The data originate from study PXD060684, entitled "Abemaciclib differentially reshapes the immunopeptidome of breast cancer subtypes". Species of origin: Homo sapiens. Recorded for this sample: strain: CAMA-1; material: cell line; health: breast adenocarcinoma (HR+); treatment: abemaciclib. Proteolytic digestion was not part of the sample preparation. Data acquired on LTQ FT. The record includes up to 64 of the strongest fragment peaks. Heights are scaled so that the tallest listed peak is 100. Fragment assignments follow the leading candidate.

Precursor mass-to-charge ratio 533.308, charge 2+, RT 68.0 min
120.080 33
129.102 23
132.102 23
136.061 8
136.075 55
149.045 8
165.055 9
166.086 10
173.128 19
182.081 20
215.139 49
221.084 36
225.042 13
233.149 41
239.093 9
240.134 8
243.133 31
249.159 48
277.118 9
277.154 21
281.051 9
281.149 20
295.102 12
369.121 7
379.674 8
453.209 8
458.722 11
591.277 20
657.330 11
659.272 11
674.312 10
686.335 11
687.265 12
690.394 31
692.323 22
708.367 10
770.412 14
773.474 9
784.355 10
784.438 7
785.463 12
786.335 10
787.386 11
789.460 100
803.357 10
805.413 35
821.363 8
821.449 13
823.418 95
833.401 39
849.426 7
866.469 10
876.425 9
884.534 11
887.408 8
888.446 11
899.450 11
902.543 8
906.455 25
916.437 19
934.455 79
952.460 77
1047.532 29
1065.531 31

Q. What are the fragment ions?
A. 136.075 [Y immonium] | 182.081 [y1] | 249.159 [a2] | 277.154 [b2] | 281.149 [y2] | 690.394 [y6] | 785.463 [b7] | 789.460 [y7] | 884.534 [b8] | 902.543 [y8]

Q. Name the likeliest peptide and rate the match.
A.
  YLVGRPVVY: 99%

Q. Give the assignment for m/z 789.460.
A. The m/z 789.460 peak is y7, meaning the last 7 residues (VGRPVVY), charge 1+.

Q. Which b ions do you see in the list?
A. b2, b7 and b8.

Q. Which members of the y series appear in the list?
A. y1, y2, y6, y7 and y8.